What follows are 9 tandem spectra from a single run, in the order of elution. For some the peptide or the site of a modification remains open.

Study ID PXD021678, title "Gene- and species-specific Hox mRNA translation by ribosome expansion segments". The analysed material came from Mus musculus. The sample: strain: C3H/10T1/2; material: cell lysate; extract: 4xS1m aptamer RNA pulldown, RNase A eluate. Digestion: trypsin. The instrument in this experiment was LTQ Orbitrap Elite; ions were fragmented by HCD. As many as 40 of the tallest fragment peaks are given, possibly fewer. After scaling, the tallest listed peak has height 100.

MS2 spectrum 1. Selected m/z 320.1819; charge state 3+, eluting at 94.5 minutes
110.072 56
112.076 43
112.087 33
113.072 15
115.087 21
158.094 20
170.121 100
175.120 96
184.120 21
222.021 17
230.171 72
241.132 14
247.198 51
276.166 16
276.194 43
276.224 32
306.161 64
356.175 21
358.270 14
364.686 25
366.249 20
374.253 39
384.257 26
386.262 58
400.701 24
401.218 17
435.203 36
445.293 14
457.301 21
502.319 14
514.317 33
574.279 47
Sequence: no peptide assigned

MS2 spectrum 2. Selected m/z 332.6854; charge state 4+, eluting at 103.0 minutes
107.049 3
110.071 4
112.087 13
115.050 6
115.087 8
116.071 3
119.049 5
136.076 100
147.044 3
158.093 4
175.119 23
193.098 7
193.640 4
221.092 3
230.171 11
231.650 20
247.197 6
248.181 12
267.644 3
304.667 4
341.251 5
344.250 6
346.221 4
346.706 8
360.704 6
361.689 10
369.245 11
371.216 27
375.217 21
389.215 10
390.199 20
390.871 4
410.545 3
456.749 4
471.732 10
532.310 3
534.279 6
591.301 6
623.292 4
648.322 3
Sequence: [TMT6plex]-RYGGGGYGRR
Confidence in the match: secure
Competing matches: none
Species: Mus musculus
Peak labels: R-NH3 immonium = 112.087, int. GG = 115.050, Y immonium = 136.076, y(1)-NH3 = 158.093, y(1) = 175.119, int. YG-CO = 193.098, b(1) 2+ = 193.640, int. YG = 221.092, whole tag = 230.171, y(4)-NH3 2+ = 267.644, y(5) 2+ = 304.667, b(5) 2+ = 360.704, y(7) 2+ = 361.689, y(3)-NH3 = 371.216, b(6) 2+ = 389.215, y(8) 2+ = 390.199, y(9) 2+ = 471.732, b(2)-NH3 = 532.310, y(4)-NH3 = 534.279, y(5)-NH3 = 591.301, y(6)-NH3 = 648.322

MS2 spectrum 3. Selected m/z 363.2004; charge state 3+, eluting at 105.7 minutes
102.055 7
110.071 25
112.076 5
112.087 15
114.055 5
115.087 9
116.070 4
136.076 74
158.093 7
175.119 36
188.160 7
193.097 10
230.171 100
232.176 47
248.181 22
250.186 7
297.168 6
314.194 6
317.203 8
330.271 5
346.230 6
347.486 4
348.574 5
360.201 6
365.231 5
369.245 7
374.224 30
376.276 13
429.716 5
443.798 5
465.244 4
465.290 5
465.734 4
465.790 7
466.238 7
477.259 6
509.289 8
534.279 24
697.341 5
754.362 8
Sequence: [TMT6plex]-SGYGYRR
Confidence in the match: uncertain
Competing matches: none
Peak labels: R-NH3 immonium = 112.087, Y immonium = 136.076, y(1)-NH3 = 158.093, y(1) = 175.119, whole tag = 230.171, y(2)-NH3 = 314.194, b(1) = 317.203, a(2) = 346.230, b(2) = 374.224, y(3)-NH3 = 477.259, a(3) = 509.289, y(4)-NH3 = 534.279, y(5)-NH3 = 697.341, y(6)-NH3 = 754.362

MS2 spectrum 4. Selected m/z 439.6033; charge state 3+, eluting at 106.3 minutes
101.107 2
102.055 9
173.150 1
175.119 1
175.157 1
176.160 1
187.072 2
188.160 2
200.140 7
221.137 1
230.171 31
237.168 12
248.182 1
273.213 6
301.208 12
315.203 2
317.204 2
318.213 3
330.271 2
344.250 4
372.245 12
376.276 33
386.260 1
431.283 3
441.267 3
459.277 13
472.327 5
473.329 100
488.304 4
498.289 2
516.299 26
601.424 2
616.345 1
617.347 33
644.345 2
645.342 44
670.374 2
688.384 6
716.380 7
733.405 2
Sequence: [TMT6plex]-AGSATGAVPK[TMT6plex]
Confidence in the match: favoured
Competing matches: none
Peak labels: whole tag = 230.171, y(2) 2+ = 237.168, a(1) = 273.213, b(1) = 301.208, y(1) = 376.276, y(2) = 473.329, a(4) = 488.304, b(4)-H2O = 498.289, b(4) = 516.299, b(5) = 617.347

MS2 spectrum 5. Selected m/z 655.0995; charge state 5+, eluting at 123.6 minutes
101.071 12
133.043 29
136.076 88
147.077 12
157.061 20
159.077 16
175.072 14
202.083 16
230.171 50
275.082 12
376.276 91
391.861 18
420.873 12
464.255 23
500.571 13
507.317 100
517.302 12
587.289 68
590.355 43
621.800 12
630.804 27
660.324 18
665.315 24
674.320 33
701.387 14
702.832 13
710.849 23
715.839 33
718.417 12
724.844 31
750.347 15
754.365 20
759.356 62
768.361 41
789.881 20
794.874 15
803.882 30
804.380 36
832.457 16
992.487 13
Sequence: [TMT6plex]-FERQHMDSSTSAASSSNYC[Carbamidomethyl]NQM[Oxidation]MK[TMT6plex]
Confidence in the match: probable
Competing matches: none
Species: Bos taurus
Peak labels: Q immonium = 101.071, C(cam) immonium = 133.043, Y immonium = 136.076, int. SS-CO = 147.077, int. SS-H2O = 157.061, int. SA = 159.077, int. SS = 175.072, int. SN = 202.083, whole tag = 230.171, int. C[Carbamidomethyl]N = 275.082, y(1) = 376.276, b(7) 3+ = 391.861, b(8) 3+ = 420.873, b(5) 2+ = 464.255, y(2) = 507.317, b(7) 2+ = 587.289, y(3)-CH4SO = 590.355, b(8)-H2O 2+ = 621.800, b(8) 2+ = 630.804, b(9)-H2O 2+ = 665.315, b(9) 2+ = 674.320, b(10)-H2O 2+ = 715.839, y(4)-CH4SO = 718.417, b(10) 2+ = 724.844, b(11)-H2O 2+ = 759.356, b(11) 2+ = 768.361, b(12)-H2O 2+ = 794.874, b(12) 2+ = 803.882, b(12) 2+ 13C = 804.380, y(5)-CH4SO = 832.457, y(6)-CH4SO = 992.487

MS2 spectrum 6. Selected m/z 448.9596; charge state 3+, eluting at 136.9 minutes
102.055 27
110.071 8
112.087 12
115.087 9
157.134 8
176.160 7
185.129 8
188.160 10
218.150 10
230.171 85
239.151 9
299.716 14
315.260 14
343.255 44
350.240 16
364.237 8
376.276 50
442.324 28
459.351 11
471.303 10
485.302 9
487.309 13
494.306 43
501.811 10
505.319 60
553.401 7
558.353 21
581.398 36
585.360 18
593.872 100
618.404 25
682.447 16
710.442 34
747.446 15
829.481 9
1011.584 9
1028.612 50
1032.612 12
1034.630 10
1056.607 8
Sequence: [TMT6plex]-LVRELEK[TMT6plex]
Confidence in the match: secure
Competing matches: none
Peak labels: E immonium = 102.055, R-NH3 immonium = 112.087, whole tag = 230.171, b(3) 2+ = 299.716, a(1) = 315.260, b(1) = 343.255, b(4) 2+ = 364.237, y(1) = 376.276, b(2) = 442.324, b(6) 2+ = 485.302, y(2)-H2O = 487.309, y(6) 2+ = 501.811, y(2) = 505.319, b(3)-NH3 = 581.398, y(3) = 618.404, b(4)-NH3 = 710.442, y(4) = 747.446

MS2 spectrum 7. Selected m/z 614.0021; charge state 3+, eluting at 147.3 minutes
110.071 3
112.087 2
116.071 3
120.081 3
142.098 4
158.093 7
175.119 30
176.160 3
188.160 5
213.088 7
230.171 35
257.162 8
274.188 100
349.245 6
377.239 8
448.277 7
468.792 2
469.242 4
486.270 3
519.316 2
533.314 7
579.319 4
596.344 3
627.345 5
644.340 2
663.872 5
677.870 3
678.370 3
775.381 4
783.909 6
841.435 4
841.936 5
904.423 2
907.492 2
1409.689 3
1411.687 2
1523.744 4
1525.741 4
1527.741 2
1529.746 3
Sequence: [TMT6plex]-FAMK[TMT6plex]EMGTPDVR
Confidence in the match: secure
Competing matches: none
Species: Mus musculus
Peak labels: R-NH3 immonium = 112.087, F immonium = 120.081, y(1)-NH3 = 158.093, y(1) = 175.119, int. PD = 213.088, whole tag = 230.171, y(2)-NH3 = 257.162, y(2) = 274.188, a(1) = 349.245, b(1) = 377.239, b(2) = 448.277, b(4) 2+ = 468.792, y(4)-NH3 = 469.242, y(4) = 486.270, b(5) 2+ = 533.314, b(3) = 579.319, b(7) 2+ = 627.345, y(6) = 644.340, b(8) 2+ = 677.870, b(8) 2+ 13C = 678.370, y(7) = 775.381, b(10) 2+ = 783.909, y(8) = 904.423

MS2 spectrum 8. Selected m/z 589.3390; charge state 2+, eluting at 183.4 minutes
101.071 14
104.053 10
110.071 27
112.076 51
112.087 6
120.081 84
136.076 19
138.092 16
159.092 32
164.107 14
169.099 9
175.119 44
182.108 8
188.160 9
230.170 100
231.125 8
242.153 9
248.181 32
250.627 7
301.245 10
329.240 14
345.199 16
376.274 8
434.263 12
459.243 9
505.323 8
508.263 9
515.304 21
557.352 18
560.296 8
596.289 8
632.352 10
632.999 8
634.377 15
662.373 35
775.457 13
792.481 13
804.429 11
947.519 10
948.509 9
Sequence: unknown

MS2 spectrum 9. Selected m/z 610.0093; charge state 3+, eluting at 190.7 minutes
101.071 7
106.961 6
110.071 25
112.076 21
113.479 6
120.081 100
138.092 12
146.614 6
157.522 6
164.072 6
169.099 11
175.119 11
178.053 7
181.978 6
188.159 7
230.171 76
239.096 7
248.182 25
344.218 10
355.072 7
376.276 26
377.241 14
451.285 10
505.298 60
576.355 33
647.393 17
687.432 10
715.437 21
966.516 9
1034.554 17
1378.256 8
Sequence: [TMT6plex]-FQPLFGDFAAEK[TMT6plex]
Confidence in the match: probable
Competing matches: none
Species: Mus musculus
Peak labels: Q immonium = 101.071, F immonium = 120.081, whole tag = 230.171, y(1) = 376.276, b(1) = 377.241, b(2) = 505.298, y(3) = 576.355, y(4) = 647.393, b(4) = 715.437, y(7) = 966.516, b(7) = 1034.554